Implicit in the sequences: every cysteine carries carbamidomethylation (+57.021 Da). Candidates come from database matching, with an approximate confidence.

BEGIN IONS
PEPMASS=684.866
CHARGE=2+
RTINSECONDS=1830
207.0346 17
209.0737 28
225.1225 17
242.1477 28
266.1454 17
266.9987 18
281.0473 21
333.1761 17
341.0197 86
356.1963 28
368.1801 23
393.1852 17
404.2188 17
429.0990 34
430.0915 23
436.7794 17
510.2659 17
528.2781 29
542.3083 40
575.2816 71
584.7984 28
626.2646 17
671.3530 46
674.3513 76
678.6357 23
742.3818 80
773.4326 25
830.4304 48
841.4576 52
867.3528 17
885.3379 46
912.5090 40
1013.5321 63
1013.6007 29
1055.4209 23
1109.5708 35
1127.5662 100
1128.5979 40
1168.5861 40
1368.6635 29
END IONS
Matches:
1. LQNTAVAEGNPVR - confident
Calculated monoisotopic mass: 1367.7157 Da
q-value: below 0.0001
Precursor neutral mass: 1367.717 Da
Order not fixed by the main ion series: L1-Q2, T4-A5, G9-R13
Interpreted peaks: [(225.1225, "b2-NH3"), (242.1477, "b2"), (356.1963, "b3"), (510.2659, "b5-H2O"), (528.2781, "b5"), (542.3083, "y5"), (671.3530, "y6"), (742.3818, "y7"), (841.4576, "y8"), (1013.5321, "y10"), (1109.5708, "y11-H2O"), (1127.5662, "y11")]

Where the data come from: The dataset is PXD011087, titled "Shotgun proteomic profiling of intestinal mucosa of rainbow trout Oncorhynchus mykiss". The sample was prepared from Oncorhynchus mykiss. Rainbow trout were bath-exposed to Yersinia ruckeri biotype 1 (CSF007-82) or biotype 2 (A7959-11), or mock-exposed to sterile broth, and the posterior intestinal mucosa was sampled to profile proteome changes. Pools of three fish form three biological replicates per group; these runs are the information-dependent acquisition runs at 3 days post exposure. Sample conditions: material: posterior intestinal mucosa; treatment: mock exposure (sterile tryptic soya broth); time: 3 days post exposure; extract: FASP tryptic digest. Protein cleavage by trypsin. Spectra were acquired on TripleTOF 5600.